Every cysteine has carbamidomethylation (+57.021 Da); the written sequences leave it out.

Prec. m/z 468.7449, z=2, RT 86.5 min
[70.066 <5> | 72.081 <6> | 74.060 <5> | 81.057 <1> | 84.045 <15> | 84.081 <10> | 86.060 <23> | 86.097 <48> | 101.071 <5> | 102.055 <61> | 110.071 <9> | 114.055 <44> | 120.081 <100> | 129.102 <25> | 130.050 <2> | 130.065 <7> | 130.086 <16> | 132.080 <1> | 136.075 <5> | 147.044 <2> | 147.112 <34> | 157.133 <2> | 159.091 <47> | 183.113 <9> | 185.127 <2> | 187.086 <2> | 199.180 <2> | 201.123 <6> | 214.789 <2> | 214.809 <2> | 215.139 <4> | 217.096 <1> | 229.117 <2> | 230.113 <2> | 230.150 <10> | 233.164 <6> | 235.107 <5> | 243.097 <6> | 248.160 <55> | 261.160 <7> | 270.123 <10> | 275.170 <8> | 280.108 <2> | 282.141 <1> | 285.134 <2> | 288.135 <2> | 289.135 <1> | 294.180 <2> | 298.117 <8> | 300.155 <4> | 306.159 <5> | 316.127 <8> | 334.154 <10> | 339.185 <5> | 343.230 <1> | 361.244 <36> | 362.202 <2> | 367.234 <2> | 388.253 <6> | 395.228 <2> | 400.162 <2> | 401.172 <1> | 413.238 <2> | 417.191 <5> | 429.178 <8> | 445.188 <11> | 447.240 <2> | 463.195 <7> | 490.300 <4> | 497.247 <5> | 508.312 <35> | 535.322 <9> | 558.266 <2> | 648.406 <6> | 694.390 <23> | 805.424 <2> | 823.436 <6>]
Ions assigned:
- 147.11: y1 +K
- 248.16: y2 +T
- 361.24: y3 +L
- 508.31: y4 +F
- 694.39: y5 +W
- 823.44: y6 +E
- 114.06: b1 +(+42.01)-A
- 243.10: b2 +E
- 429.18: b3 +W
- 129.10: y1-H2O
- 130.09: y1-NH3
- 230.15: y2-H2O
- 343.23: y3-H2O
- 490.30: y4-H2O
- 339.19: y5-NH3^2
- 805.42: y6-H2O
- 86.06: a1
- 215.14: internal-LT
- 233.16: internal-FL-CO
- 261.16: internal-FL
- 288.14: internal-EW-CO
- 298.12: internal-EW-H2O
- 306.16: internal-WF-CO
- 316.13: internal-EW
- 334.15: internal-WF
- 445.19: internal-EWF-H2O
- 447.24: internal-WFL
- 463.20: internal-EWF
- 74.06: imm T
- 84.05: imm E-H2O
- 84.08: imm K-NH3
- 86.10: imm L/I
- 102.06: imm E
- 120.08: imm F
- 159.09: imm W
Candidate peptides:
1. (+42.01)-AEWFLTK - firm, 99%
Monoisotopic mass: 935.4753 Da
Mass error: -0.0 ppm
Matched intensity: 82%
Bonds covered: 6 of 6
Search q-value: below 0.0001
Protein match: 26S proteasome non-ATPase regulatory subunit 5 (100121384, A0A7M7G656)
Position in protein: 2-8
Order not fixed by the main ion series: none
Another precursor seems to contribute: EVALLTQIFLGAK (3+, m/z 468.28): b2 229.12, y3 275.17, b3 300.16, y4 388.25, b4 413.24, y5 535.32, y6 648.41

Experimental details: Sample origin: Nasonia vitripennis. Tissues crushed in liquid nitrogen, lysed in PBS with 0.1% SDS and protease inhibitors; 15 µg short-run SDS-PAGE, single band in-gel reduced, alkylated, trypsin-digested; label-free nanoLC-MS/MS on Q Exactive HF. The protein sample was treated with trypsin for digestion. The instrument was Q Exactive HF.